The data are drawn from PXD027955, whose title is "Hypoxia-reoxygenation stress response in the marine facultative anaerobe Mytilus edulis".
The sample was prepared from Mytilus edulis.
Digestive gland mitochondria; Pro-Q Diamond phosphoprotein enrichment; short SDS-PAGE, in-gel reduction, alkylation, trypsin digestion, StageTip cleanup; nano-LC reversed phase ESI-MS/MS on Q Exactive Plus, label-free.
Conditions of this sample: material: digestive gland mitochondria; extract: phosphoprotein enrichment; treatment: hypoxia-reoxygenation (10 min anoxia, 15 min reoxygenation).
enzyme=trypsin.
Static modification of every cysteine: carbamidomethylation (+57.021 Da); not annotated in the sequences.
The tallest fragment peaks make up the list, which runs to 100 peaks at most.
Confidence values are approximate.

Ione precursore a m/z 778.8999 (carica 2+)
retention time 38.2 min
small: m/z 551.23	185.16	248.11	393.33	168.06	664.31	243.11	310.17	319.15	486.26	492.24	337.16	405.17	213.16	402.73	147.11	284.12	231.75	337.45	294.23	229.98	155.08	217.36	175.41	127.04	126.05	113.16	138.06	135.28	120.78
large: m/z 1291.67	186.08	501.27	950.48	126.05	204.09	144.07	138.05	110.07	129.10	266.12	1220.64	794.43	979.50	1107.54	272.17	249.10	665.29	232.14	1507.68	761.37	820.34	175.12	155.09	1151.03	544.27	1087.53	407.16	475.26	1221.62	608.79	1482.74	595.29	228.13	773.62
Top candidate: HQALQAELAGHEPR
Confidence: high
Modifications: none; Chemical formula: C66H105N23O21; Calculated mass: 1555.7855 Da; Error: -0.2 ppm; Matched intensity: 36%; Backbone bonds with an ion: 7 of 13; Precursor neutral mass: 1555.785 Da; Residues whose order the peaks leave open: H1-Q2, A6-A9, G10-E12
Assigned peaks: 110.07 = Imm-H, 175.12 = y1, 248.11 = b2-H2O, 249.10 = b2-NH3, 266.12 = b2, 272.17 = y2, 319.15 = b3-H2O, 337.16 = b3, 501.27 = b10-H2O(2+), 595.29 = y5, 979.50 = y9, 1107.54 = y10, 1220.64 = y11, 1291.67 = y12